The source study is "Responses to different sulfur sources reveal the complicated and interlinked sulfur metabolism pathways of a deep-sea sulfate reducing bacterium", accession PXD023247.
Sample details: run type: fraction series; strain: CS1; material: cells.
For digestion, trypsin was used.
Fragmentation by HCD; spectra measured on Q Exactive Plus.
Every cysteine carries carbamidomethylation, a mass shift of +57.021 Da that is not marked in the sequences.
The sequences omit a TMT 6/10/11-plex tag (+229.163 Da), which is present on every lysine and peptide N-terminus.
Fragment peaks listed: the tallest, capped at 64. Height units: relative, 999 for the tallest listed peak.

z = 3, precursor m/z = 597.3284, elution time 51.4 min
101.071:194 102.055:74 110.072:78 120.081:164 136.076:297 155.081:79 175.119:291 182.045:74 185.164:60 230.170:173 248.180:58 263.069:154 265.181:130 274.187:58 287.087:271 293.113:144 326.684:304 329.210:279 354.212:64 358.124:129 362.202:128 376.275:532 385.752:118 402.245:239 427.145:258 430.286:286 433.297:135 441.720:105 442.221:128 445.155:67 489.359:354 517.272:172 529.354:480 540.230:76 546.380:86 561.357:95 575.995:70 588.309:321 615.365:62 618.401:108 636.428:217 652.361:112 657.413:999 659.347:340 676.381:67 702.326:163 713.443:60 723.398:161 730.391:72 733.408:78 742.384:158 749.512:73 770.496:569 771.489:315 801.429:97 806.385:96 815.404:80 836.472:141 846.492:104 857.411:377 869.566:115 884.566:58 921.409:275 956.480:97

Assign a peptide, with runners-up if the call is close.
SIVQLVDM(+15.99)AADQVR
P(correct): 99%

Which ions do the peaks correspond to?
175.119 [y1] | 274.187 [y2] | 402.245 [y3] | 517.272 [y4] | 588.309 [y5] | 659.347 [y6] | 806.385 [y7] | 921.409 [y8] | 430.286 [b2] | 529.354 [b3] | 657.413 [b4] | 770.496 [b5] | 869.566 [b6] | 742.384 [y7-CH4SO] | 857.411 [y8-CH4SO] | 956.480 [y9-CH4SO] | 575.995 [prec-CH4SO^3] | 101.071 [imm Q] | 230.170 [whole tag]
Likely also present: HGIDALPGSLYEAAM(+15.99)ELK/4 at m/z 598.08, with 376.275 [y1] | 489.359 [y2] | 618.401 [y3] | 652.361 [b4] | 723.398 [b5] | 836.472 [y5]